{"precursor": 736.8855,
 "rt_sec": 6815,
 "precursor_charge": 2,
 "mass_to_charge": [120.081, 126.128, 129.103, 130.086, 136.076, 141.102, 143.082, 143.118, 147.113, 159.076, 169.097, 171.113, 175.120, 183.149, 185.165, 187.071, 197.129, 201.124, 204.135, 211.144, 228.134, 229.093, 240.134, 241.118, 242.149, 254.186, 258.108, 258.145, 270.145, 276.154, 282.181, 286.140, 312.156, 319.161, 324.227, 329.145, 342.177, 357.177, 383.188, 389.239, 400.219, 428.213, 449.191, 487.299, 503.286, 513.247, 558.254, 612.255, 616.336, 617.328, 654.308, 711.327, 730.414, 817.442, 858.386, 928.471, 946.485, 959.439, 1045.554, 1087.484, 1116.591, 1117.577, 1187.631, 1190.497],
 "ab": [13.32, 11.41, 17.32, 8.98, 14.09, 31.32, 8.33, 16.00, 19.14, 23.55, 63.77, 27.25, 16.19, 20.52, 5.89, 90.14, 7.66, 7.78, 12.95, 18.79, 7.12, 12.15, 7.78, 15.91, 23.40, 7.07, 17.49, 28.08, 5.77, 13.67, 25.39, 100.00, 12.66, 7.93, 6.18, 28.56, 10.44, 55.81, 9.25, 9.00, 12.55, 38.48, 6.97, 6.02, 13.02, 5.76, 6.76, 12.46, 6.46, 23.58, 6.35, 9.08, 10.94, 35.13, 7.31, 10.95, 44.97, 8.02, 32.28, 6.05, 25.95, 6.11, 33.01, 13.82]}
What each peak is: 147.113 -> y1 | 276.154 -> y2 | 389.239 -> y3 | 503.286 -> y4 | 617.328 -> y5 | 730.414 -> y6 | 817.442 -> y7 | 946.485 -> y8 | 1045.554 -> y9 | 1116.591 -> y10 | 1187.631 -> y11 | 187.071 -> b2 | 286.140 -> b3 | 357.177 -> b4 | 428.213 -> b5 | 129.103 -> y1-H2O | 130.086 -> y1-NH3 | 400.219 -> y7-H2O²⁺ | 928.471 -> y8-H2O | 159.076 -> a2 | 258.145 -> a3 | 143.082 -> internal AA | 143.118 -> internal AV-CO | 171.113 -> internal AV | 201.124 -> internal SL | 228.134 -> internal LN | 229.093 -> internal NN | 242.149 -> internal AVA | 342.177 -> internal LNN
Proposed peptide: DAVAAVESLNNIEK
ID confidence: near certain, 99%
Chemical formula: C62H105N17O24; Mass error: +3.1 ppm; Share of listed intensity explained: 62%; Backbone bonds with an ion: 12 of 13; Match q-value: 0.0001; Source protein: PCI domain-containing protein (rpn-5, Q19324); Location: 61-74; Measured neutral mass: 1471.756 Da

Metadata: Species in the dataset: Caenorhabditis elegans and Homo sapiens. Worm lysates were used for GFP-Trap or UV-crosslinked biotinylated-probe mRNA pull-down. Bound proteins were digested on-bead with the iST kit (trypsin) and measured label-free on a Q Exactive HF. Digest: trypsin. Run on Q Exactive HF, fragmented with HCD.